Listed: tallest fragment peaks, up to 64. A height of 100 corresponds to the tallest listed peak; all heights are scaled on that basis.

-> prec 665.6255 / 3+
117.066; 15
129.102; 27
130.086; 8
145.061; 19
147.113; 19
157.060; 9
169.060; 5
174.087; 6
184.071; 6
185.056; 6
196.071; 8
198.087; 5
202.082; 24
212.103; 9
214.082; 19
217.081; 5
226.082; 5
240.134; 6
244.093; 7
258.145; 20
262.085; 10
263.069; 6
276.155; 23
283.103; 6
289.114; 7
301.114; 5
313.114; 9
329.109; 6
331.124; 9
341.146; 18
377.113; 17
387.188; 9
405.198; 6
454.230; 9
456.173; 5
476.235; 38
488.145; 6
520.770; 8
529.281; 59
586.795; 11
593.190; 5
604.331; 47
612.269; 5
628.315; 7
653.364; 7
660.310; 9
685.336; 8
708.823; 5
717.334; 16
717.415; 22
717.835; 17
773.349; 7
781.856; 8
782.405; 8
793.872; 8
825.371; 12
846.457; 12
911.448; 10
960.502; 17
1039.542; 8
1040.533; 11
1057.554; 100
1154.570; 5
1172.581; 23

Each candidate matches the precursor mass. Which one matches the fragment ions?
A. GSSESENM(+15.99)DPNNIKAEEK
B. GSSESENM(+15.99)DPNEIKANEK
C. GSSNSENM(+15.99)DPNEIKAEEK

C (GSSNSENM(+15.99)DPNEIKAEEK).

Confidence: firm, 99%
Fragment assignments:
mz,ion
117.066,a2+
129.102,y1-H2O+
130.086,y1-NH3+
145.061,b2+
147.113,y1+
174.087,int. SN-CO
184.071,int. SN-H2O
202.082,int. SN
212.103,int. PN
214.082,b3-H2O+
217.081,int. SE
226.082,int. EN-H2O
244.093,int. EN
258.145,y2-H2O+
262.085,int. NM(+15.99)
263.069,int. M(+15.99)D
276.155,y2+
289.114,int. SSN
313.114,int. NSE-H2O
329.109,b4-NH3+
331.124,int. NSE
341.146,int. PNE
377.113,int. NM(+15.99)D
387.188,y3-H2O+
405.198,y3+
454.230,int. PNEI
456.173,int. DPNE
476.235,y4+
520.770,y9-NH3++
529.281,y9++
586.795,y10++
604.331,y5+
628.315,y11-CH4SO++
653.364,int. PNEIKA
660.310,y11++
685.336,y12-CH4SO++
708.823,y12-NH3++
717.334,y12++
717.415,y6+
717.835,y12++ 13C
773.349,y13-NH3++
781.856,y13++
825.371,y14++
846.457,y7+
960.502,y8+
1039.542,y9-H2O+
1040.533,y9-NH3+
1057.554,y9+
1154.570,y10-H2O+
1172.581,y10+